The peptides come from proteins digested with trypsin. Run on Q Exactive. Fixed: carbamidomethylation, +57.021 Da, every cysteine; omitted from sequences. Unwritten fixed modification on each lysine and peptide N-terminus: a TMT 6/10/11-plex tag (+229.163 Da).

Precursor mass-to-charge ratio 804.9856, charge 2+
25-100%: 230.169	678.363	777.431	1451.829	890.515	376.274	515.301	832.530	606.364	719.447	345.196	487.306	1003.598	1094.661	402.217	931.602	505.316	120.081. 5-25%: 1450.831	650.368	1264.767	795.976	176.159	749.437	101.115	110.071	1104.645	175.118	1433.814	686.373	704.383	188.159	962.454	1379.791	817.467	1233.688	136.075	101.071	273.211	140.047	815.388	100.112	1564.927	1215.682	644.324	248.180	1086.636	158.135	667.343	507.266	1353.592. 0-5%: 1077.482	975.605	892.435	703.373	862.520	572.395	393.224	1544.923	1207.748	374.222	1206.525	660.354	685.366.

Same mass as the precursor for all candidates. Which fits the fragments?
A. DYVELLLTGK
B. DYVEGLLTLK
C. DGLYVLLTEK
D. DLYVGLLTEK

DGLYVLLTEK (C).

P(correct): 99%
Assignments: cleaved tag = 230.169 | b4 = 678.363 | b5 = 777.431 | b6 = 890.515 | y1 = 376.274 | b3 = 515.301 | y5 = 832.530 | y3 = 606.364 | y4 = 719.447 | b1 = 345.196 | a3 = 487.306 | b7 = 1003.598 | y7 = 1094.661 | b2 = 402.217 | y6 = 931.602 | y2 = 505.316 | a4 = 650.368 | y9 = 1264.767 | p-H2O 2+ = 795.976 | a5 = 749.437 | b8 = 1104.645 | b9 = 1233.688 | Y immonium = 136.075 | b9-H2O = 1215.682 | b8-H2O = 1086.636 | a7 = 975.605 | a6 = 862.520 | y8 = 1207.748 | a2 = 374.222 | b4-H2O = 660.354